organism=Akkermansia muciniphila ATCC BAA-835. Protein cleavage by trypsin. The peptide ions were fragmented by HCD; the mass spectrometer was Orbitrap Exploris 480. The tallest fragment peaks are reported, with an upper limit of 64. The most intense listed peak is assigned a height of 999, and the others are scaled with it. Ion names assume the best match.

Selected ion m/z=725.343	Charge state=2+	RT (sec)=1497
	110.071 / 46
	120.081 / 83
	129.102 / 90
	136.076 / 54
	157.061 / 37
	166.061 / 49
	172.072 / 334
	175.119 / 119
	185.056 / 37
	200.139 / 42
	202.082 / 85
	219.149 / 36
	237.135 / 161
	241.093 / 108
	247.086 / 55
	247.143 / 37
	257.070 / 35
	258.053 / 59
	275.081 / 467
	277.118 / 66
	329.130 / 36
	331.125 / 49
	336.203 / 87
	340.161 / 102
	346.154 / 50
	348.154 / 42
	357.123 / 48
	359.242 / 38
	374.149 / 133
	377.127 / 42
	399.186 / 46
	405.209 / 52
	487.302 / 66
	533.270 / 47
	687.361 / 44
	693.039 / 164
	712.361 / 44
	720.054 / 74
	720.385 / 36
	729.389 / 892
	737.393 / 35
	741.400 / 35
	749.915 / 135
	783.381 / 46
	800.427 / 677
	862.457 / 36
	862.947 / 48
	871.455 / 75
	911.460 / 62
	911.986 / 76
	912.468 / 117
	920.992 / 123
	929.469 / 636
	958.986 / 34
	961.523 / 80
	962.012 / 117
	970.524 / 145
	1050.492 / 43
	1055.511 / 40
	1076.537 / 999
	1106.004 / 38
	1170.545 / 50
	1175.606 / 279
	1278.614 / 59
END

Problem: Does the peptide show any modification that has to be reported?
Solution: No reportable modification.

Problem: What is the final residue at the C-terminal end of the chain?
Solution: Arginine (R).

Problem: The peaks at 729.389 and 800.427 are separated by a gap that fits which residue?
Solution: A difference of 71.038 is observed; it matches alanine (A), residue mass 71.037.

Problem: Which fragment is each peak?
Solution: 175.12 y1 +R | 405.21 y3 +TE | 533.27 y4 +Q | 729.39 y6 +PV | 800.43 y7 +A | 929.47 y8 +E | 1076.54 y9 +F | 1175.61 y10 +V | 1278.61 y11 +C | 172.07 b2 +NG | 275.08 b3 +C | 374.15 b4 +V | 712.36 y6-NH3 | 911.46 y8-H2O | 257.07 b3-H2O | 258.05 b3-NH3 | 357.12 b4-NH3 | 247.09 a3 | 346.15 a4 | 219.15 internal-VF-CO | 247.14 internal-VF | 277.12 internal-FE | 348.15 internal-FEA | 120.08 imm(F)

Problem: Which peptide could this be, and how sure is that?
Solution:
  NGCVFEAPVQTER (0.99)
Likely co-fragmented peptide: SNEINLQEFKMHEKDSGSSSYQIAR, charge 4, m/z 725.35; its peaks: 202.08 b2 | 331.13 b3 | 359.24 y3 | 487.30 y4 | 737.39 y6 | 1055.51 y10 | 1170.55 y11